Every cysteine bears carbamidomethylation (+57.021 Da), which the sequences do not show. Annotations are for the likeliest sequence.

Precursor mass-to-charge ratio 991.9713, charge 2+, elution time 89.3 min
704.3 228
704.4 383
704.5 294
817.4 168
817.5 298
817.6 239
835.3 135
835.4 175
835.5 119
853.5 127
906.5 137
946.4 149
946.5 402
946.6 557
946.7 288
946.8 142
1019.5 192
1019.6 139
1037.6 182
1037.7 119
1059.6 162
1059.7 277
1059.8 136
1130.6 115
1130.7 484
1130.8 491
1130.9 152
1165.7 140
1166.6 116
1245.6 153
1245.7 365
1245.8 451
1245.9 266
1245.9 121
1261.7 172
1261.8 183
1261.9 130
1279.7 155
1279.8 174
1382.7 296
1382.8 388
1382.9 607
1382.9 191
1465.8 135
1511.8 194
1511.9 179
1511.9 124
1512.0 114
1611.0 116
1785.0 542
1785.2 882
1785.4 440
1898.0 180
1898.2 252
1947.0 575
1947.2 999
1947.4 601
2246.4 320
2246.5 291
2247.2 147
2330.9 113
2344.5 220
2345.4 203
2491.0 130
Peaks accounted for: [(704.4, "y5"), (817.5, "y6"), (946.6, "y7"), (1059.7, "y8"), (1130.8, "y9"), (1245.8, "y10"), (1382.9, "y11"), (1511.8, "y12"), (1611.0, "y13"), (853.5, "b7"), (1037.6, "b9"), (1279.8, "b11"), (1465.8, "b12"), (835.4, "b7-H2O"), (906.5, "b8-H2O"), (1019.5, "b9-H2O"), (1261.8, "b11-H2O")]
Rank 1: EGWVEHDAIEIWNTQR (fairly confident)
Mods: none | Elemental formula: C88H127N25O28 | Monoisotopic mass: 1981.9282 Da | Precursor error: -0.1 ppm | Bond coverage: 10 of 15 | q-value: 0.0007 | Protein match: Glycerol kinase (glpK, Q6MTY7)

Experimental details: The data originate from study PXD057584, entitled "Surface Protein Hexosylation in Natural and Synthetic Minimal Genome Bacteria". The study covers Mycoplasmoides genitalium G37 and Mycoplasma mycoides subsp. capri str. GM12. Sample details: strain: JCVI-Syn3A; material: membrane-enriched cell fraction; genotype: synthetic minimal genome; medium: SP4 medium with 3 mg/mL maltose; time: stationary phase; extract: trypsin/Lys-C digest, C18 cleanup. Enzyme: trypsin. Spectra were acquired on LTQ Orbitrap Velos Pro. Low-resolution MS/MS; allow 0.5 m/z on fragment masses.